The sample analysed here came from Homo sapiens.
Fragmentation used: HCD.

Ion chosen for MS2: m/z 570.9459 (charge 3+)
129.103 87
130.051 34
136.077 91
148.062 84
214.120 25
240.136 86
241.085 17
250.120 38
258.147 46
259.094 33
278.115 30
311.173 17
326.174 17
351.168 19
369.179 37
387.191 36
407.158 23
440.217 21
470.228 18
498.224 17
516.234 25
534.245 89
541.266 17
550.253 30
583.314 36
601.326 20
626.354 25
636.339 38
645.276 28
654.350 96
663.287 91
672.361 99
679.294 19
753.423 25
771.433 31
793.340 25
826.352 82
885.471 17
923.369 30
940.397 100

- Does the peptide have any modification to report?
  No, none to report.

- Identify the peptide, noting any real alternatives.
  EKETLAVNYEKEEE
P(correct): 0.99

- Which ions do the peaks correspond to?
  148.062: y1, 534.245: y4, 663.287: y5, 826.352: y6, 940.397: y7, 258.147: b2, 387.191: b3, 601.326: b5, 672.361: b6, 771.433: b7, 885.471: b8, 130.051: y1-H2O, 259.094: y2-H2O, 516.234: y4-H2O, 645.276: y5-H2O, 923.369: y7-NH3, 240.136: b2-H2O, 369.179: b3-H2O, 470.228: b4-H2O, 583.314: b5-H2O, 654.350: b6-H2O, 753.423: b7-H2O, 214.120: int. VN, 250.120: int. NY-CO, 278.115: int. NY, 407.158: int. NYE, 550.253: int. YEKE, 136.077: Imm-Y